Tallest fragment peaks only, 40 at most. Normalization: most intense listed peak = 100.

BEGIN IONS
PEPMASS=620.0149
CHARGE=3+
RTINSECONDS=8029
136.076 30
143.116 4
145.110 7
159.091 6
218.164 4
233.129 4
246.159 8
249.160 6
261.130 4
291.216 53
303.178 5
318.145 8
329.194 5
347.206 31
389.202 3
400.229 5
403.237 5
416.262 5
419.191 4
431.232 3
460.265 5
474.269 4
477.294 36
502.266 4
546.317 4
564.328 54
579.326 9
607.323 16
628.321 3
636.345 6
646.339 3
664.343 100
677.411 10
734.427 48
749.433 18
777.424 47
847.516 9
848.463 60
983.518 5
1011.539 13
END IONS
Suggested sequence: [iTRAQ4plex]-TTPYGIAYIGISWK[iTRAQ4plex] 99%
PTMs: an iTRAQ 4-plex tag on the N-terminus and an iTRAQ 4-plex tag on K14
Theoretical neutral mass: 1857.0280 Da
Intensity explained: 93%
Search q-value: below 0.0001
Explained peaks: 136.076 is Y immonium, 145.110 is intact tag, 159.091 is W immonium, 218.164 is a1, 246.159 is b1, 291.216 is y1, 318.145 is int. PYG, 329.194 is b2-H2O, 347.206 is b2, 416.262 is a3, 419.191 is int. TPYG, 431.232 is int. PYGI, 460.265 is y2-NH3, 477.294 is y2, 502.266 is int. PYGIA, 546.317 is y3-H2O, 564.328 is y3, 579.326 is a4, 607.323 is b4, 636.345 is a5, 646.339 is b5-H2O, 664.343 is b5, 677.411 is y4, 734.427 is y5, 749.433 is a6, 777.424 is b6, 847.516 is y6, 848.463 is b7, 1011.539 is b8

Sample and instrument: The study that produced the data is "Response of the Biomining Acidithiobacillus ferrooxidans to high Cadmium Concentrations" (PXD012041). The biological material was derived from Acidithiobacillus ferrooxidans ATCC 53993. The proteins had been digested by trypsin. Analysis was carried out on TripleTOF 5600.